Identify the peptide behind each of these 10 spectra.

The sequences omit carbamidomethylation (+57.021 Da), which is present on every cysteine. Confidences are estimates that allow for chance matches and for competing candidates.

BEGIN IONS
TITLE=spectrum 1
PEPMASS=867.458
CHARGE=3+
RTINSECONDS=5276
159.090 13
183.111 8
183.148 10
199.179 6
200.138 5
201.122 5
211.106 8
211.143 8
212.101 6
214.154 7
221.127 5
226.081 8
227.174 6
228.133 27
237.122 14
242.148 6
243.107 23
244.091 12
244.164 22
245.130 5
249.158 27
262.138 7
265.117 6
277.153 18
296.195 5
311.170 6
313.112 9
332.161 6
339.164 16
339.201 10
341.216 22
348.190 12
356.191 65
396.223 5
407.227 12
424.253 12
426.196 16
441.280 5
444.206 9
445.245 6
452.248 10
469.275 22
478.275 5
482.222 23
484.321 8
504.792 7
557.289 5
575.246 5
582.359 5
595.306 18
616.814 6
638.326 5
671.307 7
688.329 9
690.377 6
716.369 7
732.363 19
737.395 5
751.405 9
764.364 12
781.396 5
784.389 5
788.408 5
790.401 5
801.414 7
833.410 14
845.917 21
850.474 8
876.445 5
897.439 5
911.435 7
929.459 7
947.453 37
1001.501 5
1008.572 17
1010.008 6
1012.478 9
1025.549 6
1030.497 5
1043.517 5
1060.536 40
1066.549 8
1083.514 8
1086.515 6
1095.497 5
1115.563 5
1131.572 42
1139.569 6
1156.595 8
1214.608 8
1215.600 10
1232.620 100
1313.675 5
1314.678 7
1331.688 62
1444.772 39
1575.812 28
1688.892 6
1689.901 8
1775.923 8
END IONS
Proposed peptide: INQLLNESLMLVTALNTHIGYDK
Confidence: 99%
Theoretical neutral mass: 2599.3680 Da
Share of listed intensity explained: 66%
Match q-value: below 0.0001
Explained peaks:
ion	m/z
y2+	262.138
y4+	482.222
y5+	595.306
y6+	732.363
y7+	833.410
y8+	947.453
y9+	1060.536
y10+	1131.572
y11+	1232.620
y11++	616.814
y12+	1331.688
y13+	1444.772
y14+	1575.812
y14++	788.408
y15+	1688.892
y16+	1775.923
y18++	1010.008
y19++	1066.549
b2+	228.133
b3+	356.191
b4+	469.275
b5+	582.359
b9+	1025.549
b10+	1156.595
y9-NH3+	1043.517
y10-H2O++	557.289
y11-H2O+	1214.608
y11-NH3+	1215.600
y12-H2O+	1313.675
y18-NH3++	1001.501
b2-NH3+	211.106
b3-NH3+	339.164
b4-NH3+	452.248
b10-NH3+	1139.569
a2+	200.138
a4+	441.280
SL-H2O internal	183.111
LL-CO internal	199.179
SL internal	201.122
QL-CO internal	214.154
NE-H2O internal	226.081
LL internal	227.174
QL internal	242.148
NQ internal	243.107
NE internal	244.091
LM internal	245.130
SLM internal	332.161
LLN internal	341.216
LNES internal	444.206
SLML internal	445.245
y12-H2O+ isotope	1314.678
y15+ isotope	1689.901

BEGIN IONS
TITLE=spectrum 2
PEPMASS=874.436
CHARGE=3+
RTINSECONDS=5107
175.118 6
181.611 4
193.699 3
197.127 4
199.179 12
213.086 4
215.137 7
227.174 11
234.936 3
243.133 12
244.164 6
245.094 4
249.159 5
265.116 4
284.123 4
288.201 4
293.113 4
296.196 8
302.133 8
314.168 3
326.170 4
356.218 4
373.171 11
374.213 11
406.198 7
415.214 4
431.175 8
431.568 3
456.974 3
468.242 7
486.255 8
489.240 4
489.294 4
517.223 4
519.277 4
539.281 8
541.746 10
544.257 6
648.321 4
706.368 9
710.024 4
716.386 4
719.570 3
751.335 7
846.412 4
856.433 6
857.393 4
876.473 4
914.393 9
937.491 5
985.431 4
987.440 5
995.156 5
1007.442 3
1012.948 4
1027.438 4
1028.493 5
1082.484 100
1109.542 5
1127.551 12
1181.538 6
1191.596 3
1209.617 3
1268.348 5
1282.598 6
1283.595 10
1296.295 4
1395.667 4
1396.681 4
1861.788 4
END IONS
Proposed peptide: ATEALAGELDGVVITVPAYFDDAQR
Confidence: 99%
Theoretical neutral mass: 2620.3021 Da
Share of listed intensity explained: 57%
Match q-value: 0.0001
Explained peaks:
ion	m/z
y1+	175.118
y3+	374.213
y4+	489.240
y6+	751.335
y7+	914.393
y8+	985.431
y9+	1082.484
y9++	541.746
y10+	1181.538
y11+	1282.598
y12+	1395.667
b3+	302.133
b4+	373.171
b5+	486.255
b9+	856.433
b11+	1028.493
b12+	1127.551
b3-H2O+	284.123
b5-H2O+	468.242
b6-H2O+	539.281
b12-H2O+	1109.542
VP internal	197.127
IT internal	215.137
EL internal	243.133
EAL internal	314.168
TEAL internal	415.214
y12+ isotope	1396.681

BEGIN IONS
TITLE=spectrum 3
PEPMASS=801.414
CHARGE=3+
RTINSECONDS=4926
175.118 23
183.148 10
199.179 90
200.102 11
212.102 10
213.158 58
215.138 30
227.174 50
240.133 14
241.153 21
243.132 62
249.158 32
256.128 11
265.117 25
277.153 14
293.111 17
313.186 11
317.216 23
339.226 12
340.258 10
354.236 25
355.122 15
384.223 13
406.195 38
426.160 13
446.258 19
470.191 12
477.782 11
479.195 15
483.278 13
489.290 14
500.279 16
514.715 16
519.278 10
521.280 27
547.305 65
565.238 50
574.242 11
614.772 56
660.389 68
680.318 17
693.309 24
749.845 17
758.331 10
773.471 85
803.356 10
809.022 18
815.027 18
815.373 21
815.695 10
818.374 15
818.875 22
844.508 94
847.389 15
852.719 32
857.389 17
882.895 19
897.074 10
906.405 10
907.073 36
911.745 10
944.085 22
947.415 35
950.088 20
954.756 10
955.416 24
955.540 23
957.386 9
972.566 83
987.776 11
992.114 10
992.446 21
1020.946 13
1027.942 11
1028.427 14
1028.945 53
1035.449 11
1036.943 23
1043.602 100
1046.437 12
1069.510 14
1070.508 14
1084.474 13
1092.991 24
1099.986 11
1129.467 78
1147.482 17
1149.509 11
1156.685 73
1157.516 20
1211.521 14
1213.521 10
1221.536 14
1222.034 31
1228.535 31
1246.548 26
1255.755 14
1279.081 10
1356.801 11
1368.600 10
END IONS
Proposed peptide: ANDAAGDGTTTATVLAQAIITEGLK
Confidence: 90%
Theoretical neutral mass: 2401.2336 Da
Share of listed intensity explained: 37%
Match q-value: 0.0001
Explained peaks:
ion	m/z
y3+	317.216
y4+	446.258
y5+	547.305
y6+	660.389
y7+	773.471
y8+	844.508
y9+	972.566
y10+	1043.602
y11+	1156.685
y12+	1255.755
y13+	1356.801
b12+	1046.437
b13+	1147.482
b14+	1246.548
y9-NH3+	955.540
y9-H2O++	477.782
b4-NH3+	355.122
b5-NH3+	426.160
b11-H2O+	957.386
b12-H2O+	1028.427
b13-H2O+	1129.467
b14-H2O+	1228.535
AAG internal	200.102
LAQ internal	313.186
LAQA internal	384.223

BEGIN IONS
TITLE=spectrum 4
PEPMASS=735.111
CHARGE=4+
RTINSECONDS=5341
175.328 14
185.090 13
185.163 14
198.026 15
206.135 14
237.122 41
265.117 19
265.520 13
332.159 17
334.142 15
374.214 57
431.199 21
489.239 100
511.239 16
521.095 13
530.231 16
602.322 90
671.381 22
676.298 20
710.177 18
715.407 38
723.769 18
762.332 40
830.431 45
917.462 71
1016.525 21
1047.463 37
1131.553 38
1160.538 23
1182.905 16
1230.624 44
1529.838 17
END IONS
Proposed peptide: VLDDTM(+15.99)AVADILTSM(+15.99)VVDVSDLLDQAR
Confidence: 90%
Theoretical neutral mass: 2936.4359 Da
Share of listed intensity explained: 66%
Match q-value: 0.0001
Explained peaks:
ion	m/z
y3+	374.214
y4+	489.239
y5+	602.322
y6+	715.407
y7+	830.431
y8+	917.462
y9+	1016.525
y10+	1131.553
y11+	1230.624
b7+	762.332
b10+	1047.463
b11+	1160.538
a2+	185.163
SM(+15.99)V internal	334.142

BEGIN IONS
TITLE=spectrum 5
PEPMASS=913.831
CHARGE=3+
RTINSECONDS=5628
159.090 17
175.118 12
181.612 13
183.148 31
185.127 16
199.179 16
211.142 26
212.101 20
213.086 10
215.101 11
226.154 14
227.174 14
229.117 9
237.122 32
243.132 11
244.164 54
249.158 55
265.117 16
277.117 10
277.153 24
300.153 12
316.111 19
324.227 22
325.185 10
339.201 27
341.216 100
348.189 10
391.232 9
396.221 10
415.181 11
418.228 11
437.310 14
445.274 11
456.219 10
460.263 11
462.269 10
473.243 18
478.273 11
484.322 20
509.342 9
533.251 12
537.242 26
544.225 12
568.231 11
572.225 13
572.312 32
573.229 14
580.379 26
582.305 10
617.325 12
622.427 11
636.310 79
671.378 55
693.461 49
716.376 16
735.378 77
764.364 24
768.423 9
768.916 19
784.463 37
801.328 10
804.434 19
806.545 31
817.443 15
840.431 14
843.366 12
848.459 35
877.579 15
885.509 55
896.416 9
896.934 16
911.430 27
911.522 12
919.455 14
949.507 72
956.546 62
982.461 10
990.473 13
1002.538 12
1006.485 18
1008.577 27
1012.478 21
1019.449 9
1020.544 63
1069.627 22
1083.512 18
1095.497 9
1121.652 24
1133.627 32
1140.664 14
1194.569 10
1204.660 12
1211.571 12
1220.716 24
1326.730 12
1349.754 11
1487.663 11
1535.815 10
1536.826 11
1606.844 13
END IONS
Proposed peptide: AGKPLLIIAEDVEGEALATLVVNTM(+15.99)R
Confidence: 99%
Theoretical neutral mass: 2738.4888 Da
Share of listed intensity explained: 48%
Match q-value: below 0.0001
Explained peaks:
ion	m/z
y1+	175.118
y3++	212.101
y4+	537.242
y5+	636.310
y6+	735.378
y7+	848.459
y8+	949.507
y9+	1020.544
y10+	1133.627
y11+	1204.660
b6+	580.379
b7+	693.461
b8+	806.545
b9+	877.579
b11+	1121.652
b12+	1220.716
b13+	1349.754
b15+	1535.815
b15++	768.423
b16+	1606.844
y4-CH4SO+	473.243
y5-CH4SO+	572.312
y6-CH4SO+	671.378
y7-CH4SO+	784.463
y8-CH4SO+	885.509
y9-CH4SO+	956.546
y9-H2O+	1002.538
y10-CH4SO+	1069.627
y11-CH4SO+	1140.664
y13-CH4SO+	1326.730
AED internal	316.111
PLL internal	324.227
AEDV internal	415.181
PLLI internal	437.310
b15+ isotope	1536.826

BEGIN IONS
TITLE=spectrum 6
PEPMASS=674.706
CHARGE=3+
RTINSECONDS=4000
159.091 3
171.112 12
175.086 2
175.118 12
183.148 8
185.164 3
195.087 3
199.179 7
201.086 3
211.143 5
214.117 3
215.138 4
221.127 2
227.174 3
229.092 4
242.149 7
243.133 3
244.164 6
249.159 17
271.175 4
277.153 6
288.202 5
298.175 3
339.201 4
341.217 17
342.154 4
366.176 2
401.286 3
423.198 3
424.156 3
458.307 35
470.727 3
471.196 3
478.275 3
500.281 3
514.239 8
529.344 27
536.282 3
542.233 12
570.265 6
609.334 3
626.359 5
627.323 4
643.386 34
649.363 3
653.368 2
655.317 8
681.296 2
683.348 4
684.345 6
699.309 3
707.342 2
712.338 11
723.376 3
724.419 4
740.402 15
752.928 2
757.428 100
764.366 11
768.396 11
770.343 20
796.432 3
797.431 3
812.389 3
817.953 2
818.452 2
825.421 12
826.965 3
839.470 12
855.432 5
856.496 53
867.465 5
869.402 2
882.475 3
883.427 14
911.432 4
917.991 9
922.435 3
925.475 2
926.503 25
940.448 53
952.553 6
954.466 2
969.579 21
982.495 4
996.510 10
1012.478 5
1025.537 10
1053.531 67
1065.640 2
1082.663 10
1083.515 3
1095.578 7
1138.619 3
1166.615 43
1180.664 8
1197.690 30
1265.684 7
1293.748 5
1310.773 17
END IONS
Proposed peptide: AVAEFGHIDILVNNAGLIR
Confidence: 99%
Theoretical neutral mass: 2021.1058 Da
Share of listed intensity explained: 73%
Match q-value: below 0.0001
Explained peaks:
ion	m/z
y1+	175.118
y2+	288.202
y3+	401.286
y4+	458.307
y5+	529.344
y6+	643.386
y7+	757.428
y8+	856.496
y9+	969.579
y10+	1082.663
y11+	1197.690
y12+	1310.773
y13++	724.419
y14++	752.928
y17++	926.503
b2+	171.112
b3+	242.149
b7+	712.338
b8+	825.421
b9+	940.448
b9++	470.727
b10+	1053.531
b11+	1166.615
b12+	1265.684
y2-NH3+	271.175
y6-NH3+	626.359
y7-NH3+	740.402
y8-NH3+	839.470
y9-NH3+	952.553
y10-NH3+	1065.640
y11-NH3+	1180.664
y12-NH3+	1293.748
y15-NH3++	817.953
y16-NH3++	882.475
y17-NH3++	917.991
b9-H2O+	922.435
a7+	684.345
a8+	797.431
a10+	1025.537
a11+	1138.619
GH internal	195.087
IL-CO internal	199.179
AE internal	201.086
VN internal	214.117
IL internal	227.174
NN internal	229.092
FGH internal	342.154
HID internal	366.176
GHID internal	423.198
EFGH internal	471.196
y15-NH3++ isotope	818.452

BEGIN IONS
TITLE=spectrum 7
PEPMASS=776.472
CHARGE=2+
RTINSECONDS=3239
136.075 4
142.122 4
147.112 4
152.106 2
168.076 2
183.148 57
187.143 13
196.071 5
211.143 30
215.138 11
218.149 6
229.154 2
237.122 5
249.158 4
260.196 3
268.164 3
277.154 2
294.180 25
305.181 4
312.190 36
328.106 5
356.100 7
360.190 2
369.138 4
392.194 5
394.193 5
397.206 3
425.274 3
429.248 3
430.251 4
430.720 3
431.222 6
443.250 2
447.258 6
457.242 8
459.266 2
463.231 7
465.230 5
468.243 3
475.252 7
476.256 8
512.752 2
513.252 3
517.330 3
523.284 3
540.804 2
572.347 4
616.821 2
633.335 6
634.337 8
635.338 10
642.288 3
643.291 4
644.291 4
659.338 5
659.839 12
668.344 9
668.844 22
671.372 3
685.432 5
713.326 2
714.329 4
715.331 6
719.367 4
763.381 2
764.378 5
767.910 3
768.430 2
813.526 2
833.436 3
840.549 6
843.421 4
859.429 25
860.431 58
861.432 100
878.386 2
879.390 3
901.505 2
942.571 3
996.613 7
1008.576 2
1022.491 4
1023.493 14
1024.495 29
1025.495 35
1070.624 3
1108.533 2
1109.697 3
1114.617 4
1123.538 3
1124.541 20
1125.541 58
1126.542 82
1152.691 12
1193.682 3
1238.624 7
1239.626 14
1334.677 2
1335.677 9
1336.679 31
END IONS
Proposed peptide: VTLELGGKNPAIVLK
Confidence: 90%
Theoretical neutral mass: 1550.9396 Da
Share of listed intensity explained: 2%
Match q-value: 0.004
Explained peaks:
ion	m/z
y1+	147.112
y2+	260.196
y10+	996.613
y11+	1109.697
b4+	443.250
b11++	540.804
b12+	1193.682

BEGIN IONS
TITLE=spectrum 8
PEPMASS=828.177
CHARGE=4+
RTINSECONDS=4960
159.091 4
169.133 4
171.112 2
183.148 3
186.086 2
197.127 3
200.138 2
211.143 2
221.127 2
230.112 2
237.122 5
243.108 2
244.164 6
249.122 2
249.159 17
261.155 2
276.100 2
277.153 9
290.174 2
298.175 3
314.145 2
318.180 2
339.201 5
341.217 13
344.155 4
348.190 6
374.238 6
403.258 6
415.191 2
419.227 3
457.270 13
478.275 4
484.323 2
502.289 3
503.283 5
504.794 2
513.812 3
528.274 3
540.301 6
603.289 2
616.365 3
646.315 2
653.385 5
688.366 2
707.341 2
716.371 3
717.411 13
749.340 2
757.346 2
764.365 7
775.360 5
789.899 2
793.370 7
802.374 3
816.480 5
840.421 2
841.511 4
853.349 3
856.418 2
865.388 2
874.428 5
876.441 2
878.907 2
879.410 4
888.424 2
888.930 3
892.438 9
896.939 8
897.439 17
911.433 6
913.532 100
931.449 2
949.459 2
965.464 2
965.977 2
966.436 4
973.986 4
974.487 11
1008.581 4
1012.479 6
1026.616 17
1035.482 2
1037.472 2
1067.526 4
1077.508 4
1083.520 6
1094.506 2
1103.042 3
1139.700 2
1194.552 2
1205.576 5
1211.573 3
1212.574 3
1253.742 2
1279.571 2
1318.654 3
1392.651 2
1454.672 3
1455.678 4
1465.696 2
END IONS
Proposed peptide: VAFTGSTEVGQQIM(+15.99)QYATQNIIPVTLELGGK
Confidence: 99%
Theoretical neutral mass: 3308.6962 Da
Share of listed intensity explained: 56%
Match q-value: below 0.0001
Explained peaks:
ion	m/z
y3+	261.155
y4+	374.238
y5+	503.283
y6+	616.365
y7+	717.411
y8+	816.480
y9+	913.532
y9++	457.270
y10+	1026.616
y10++	513.812
y11+	1139.700
y12+	1253.742
b2+	171.112
b3+	318.180
b4+	419.227
b8+	793.370
b9+	892.438
b10+	949.459
b11+	1077.508
b12+	1205.576
b13+	1318.654
b14+	1465.696
b7-H2O+	646.315
b8-H2O+	775.360
b9-H2O+	874.428
b10-H2O+	931.449
PV-CO internal	169.133
IP-CO internal	183.148
GQ internal	186.086
PV internal	197.127
IP internal	211.143
FT-CO internal	221.127
TQ internal	230.112
QN internal	243.108
FT internal	249.122
M(+15.99)Q internal	276.100
PVT internal	298.175
GQQ internal	314.145
NII internal	341.217
TQN internal	344.155
ATQN internal	415.191
PVTLE internal	540.301
PVTLEL internal	653.385

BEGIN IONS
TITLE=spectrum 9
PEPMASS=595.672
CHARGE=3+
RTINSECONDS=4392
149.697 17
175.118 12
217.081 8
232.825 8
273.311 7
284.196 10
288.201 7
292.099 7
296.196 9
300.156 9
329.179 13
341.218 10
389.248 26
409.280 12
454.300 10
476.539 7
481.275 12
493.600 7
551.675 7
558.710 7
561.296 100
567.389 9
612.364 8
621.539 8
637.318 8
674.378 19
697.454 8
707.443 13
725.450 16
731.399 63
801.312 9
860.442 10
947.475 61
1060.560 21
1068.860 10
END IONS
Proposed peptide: SAIGLGLLLSEGIGDTLR
Confidence: 99%
Theoretical neutral mass: 1784.0044 Da
Share of listed intensity explained: 75%
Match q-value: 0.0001
Explained peaks:
ion	m/z
y1+	175.118
y2+	288.201
y3+	389.248
y5+	561.296
y6+	674.378
y7+	731.399
y8+	860.442
y9+	947.475
y10+	1060.560
b4+	329.179
b7+	612.364
b8+	725.450
b6-H2O+	481.275
b8-H2O+	707.443
a8+	697.454
SE internal	217.081
IGL internal	284.196
EGI internal	300.156
IGLG internal	341.218

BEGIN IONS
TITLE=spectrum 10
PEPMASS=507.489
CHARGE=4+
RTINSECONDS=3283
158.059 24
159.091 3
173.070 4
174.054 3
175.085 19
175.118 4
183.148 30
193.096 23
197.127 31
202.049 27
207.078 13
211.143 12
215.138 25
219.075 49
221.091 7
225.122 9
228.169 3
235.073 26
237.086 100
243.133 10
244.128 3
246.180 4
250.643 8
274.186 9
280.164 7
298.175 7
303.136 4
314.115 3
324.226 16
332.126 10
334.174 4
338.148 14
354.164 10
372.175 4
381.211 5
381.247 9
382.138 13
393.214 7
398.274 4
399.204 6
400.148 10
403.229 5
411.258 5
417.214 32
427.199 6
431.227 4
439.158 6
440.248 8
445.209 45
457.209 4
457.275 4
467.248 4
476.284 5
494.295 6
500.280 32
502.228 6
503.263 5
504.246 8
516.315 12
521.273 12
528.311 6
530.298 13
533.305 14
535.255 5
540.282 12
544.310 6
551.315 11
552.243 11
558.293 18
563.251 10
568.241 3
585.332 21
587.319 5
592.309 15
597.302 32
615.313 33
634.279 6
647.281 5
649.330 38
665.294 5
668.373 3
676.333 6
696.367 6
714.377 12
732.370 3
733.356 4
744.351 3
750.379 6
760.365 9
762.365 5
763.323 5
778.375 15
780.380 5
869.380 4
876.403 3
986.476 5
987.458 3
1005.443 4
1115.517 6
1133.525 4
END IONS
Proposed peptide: EIELEDKFENMGAQM(+15.99)VK
Confidence: 99%
Theoretical neutral mass: 2025.9387 Da
Share of listed intensity explained: 18%
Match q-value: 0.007
Explained peaks:
ion	m/z
y2+	246.180
y3+	393.214
y4+	521.273
y5+	592.309
y6+	649.330
b2+	243.133
b3+	372.175
b9+	1133.525
y2-H2O+	228.169
y4-CH4SO+	457.275
y4-H2O+	503.263
y4-NH3+	504.246
y5-CH4SO+	528.311
y6-CH4SO+	585.332
y9-H2O+	1005.443
b2-H2O+	225.122
b3-H2O+	354.164
b4-H2O+	467.248
b8-H2O+	986.476
b8-NH3+	987.458
b9-H2O+	1115.517
a2+	215.138

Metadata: Digest: trypsin. MS/MS on Orbitrap Fusion Lumos, fragmentation by HCD.